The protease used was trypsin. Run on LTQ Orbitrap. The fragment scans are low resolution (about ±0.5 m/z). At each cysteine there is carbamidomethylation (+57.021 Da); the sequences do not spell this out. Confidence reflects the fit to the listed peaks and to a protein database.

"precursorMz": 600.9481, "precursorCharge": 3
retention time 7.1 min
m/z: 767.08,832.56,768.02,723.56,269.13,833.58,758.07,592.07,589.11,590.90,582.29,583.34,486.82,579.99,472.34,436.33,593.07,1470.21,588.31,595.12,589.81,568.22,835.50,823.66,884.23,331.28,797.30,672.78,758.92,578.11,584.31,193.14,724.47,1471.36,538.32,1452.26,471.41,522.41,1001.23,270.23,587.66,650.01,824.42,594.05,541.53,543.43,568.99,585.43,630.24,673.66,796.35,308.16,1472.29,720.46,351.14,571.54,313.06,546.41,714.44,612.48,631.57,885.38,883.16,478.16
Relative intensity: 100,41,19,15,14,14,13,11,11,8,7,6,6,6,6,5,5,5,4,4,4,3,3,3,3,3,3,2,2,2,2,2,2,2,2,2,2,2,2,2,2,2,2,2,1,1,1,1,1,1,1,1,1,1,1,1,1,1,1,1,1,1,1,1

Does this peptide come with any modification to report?
Modifications to report: none.

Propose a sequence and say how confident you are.
HMSTGESAEAVAPSDRR
Posterior probability: 99%

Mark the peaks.
331.28	y2+
436.33	y8++
579.99	y11++
672.78	y13++
723.56	y14++
767.08	y15++
832.56	y16++
269.13	b2+
758.07	y15-H2O++
595.12	parent-H2O+++